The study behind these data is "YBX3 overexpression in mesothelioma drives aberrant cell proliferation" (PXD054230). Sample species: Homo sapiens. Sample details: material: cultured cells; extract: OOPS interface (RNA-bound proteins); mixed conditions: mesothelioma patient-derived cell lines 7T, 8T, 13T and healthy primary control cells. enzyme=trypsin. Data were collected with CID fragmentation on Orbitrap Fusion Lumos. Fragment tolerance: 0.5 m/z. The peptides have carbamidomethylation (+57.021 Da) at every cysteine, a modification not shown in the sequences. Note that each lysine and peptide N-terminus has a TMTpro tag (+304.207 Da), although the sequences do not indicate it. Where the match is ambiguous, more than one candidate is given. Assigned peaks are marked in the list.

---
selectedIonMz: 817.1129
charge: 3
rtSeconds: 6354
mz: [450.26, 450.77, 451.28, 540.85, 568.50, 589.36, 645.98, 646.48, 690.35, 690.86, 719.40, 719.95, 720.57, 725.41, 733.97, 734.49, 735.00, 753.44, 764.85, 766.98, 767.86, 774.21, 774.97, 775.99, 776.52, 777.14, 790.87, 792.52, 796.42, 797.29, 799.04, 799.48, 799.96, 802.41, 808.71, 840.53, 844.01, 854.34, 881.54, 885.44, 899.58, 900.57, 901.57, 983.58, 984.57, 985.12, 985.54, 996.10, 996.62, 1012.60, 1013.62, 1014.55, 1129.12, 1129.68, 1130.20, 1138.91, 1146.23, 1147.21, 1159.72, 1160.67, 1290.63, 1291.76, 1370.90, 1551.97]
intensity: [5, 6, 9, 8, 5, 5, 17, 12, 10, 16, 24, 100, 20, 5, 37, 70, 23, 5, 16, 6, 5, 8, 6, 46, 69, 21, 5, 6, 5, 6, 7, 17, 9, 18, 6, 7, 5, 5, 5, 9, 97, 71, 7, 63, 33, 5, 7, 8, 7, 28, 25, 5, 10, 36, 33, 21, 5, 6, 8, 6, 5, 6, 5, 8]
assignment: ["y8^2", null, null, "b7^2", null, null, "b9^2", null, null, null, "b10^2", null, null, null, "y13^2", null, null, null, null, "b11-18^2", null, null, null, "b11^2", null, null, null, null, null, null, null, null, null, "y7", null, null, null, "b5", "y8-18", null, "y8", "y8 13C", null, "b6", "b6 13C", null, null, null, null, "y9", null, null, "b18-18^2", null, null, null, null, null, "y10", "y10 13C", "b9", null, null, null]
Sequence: SFSLDEPPLFIPDNIATIR
Confidence in the match: 90%
Alternative assignments: none found
Chemical formula: C107[13C]7H178N24[15N]2O33
Matched intensity: 42%
Bonds covered: 7 of 18
Protein: PHD finger protein 3 (PHF3, Q92576)
Stretches of unproven order: S1-D5, P8-L9, D13-R19